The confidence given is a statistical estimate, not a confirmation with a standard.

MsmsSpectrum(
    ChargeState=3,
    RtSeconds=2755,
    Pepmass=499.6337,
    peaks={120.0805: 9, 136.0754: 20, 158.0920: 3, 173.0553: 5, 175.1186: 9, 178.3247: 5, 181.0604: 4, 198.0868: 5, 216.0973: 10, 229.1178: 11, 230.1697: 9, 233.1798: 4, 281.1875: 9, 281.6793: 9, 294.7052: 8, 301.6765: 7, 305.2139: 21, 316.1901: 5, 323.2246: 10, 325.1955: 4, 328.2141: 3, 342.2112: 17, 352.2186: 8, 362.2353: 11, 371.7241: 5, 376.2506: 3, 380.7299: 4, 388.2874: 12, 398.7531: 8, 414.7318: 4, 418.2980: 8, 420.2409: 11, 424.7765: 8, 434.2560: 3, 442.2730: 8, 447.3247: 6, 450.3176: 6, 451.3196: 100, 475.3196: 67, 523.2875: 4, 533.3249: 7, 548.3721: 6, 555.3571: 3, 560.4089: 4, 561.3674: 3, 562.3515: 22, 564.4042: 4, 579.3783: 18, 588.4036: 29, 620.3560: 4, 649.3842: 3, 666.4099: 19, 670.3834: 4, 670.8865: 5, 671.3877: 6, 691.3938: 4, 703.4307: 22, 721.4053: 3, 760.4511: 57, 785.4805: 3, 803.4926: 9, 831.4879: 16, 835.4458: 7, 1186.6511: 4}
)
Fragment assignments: {"451.3196": "y(1) +K[TMTpro]", "579.3783": "y(2) +Q", "666.4099": "y(3) +S", "362.2353": "b(1) +[TMTpro]-G", "475.3196": "b(2) +L", "588.4036": "b(3) +L", "703.4307": "b(4) +N[Deamidated]", "760.4511": "b(5) +G", "831.4879": "b(6) +A", "561.3674": "y(2)-H2O", "562.3515": "y(2)-NH3", "281.6793": "y(2)-NH3^2", "649.3842": "y(3)-NH3", "325.1955": "y(3)-NH3^2", "447.3247": "a(2)", "560.4089": "a(3)", "803.4926": "a(6)", "173.0553": "internal N[Deamidated]G", "198.0868": "internal SQ-H2O", "216.0973": "internal SQ", "229.1178": "internal LN[Deamidated]", "305.2139": "whole tag"}
Ranking:
1. [TMTpro]-GLLN[Deamidated]GASQK[TMTpro] - 0.99
Molecular formula: C53[13C]14H115N13[15N]4O20
Monoisotopic mass: 1495.8855 Da
Explained intensity: 62%
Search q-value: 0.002
Source protein: Splicing factor 3B subunit 3 (SF3B3, Q15393)
Species: Homo sapiens
Residues the ladder does not order: none

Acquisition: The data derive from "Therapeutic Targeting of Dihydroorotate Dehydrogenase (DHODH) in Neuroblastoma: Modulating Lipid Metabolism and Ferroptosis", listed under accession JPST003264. Species of origin: Homo sapiens. Conditions of this sample: strain: SK-N-BE(2)C; material: cells; medium: DMEM with 10% fetal bovine serum; mixed conditions: Regorafenib vs DMSO vehicle, DHODH shRNA knockdown vs LacZ control; fraction: fraction 7. The proteins were cleaved with trypsin. Acquisition: HCD on Orbitrap Fusion Lumos.